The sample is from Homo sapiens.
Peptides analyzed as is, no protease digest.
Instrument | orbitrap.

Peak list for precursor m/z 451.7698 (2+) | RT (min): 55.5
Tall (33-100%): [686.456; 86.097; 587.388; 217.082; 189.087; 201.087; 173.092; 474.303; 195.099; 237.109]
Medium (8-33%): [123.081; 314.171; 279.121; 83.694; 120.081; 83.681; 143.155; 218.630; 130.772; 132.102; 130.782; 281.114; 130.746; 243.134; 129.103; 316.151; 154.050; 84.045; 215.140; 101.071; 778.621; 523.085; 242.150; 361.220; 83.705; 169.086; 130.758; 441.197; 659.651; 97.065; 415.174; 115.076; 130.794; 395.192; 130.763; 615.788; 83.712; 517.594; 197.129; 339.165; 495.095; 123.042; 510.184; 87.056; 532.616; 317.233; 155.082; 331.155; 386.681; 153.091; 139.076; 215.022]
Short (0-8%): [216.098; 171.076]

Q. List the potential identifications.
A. {"SEVLLRSV": 0.98}

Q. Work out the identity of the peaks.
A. 361.22 y3 +RSV, 474.30 y4 +L, 587.39 y5 +L, 686.46 y6 +V, 217.08 b2 +SE, 316.15 b3 +V, 189.09 a2, 84.05 imm E-H2O, 86.10 imm L/I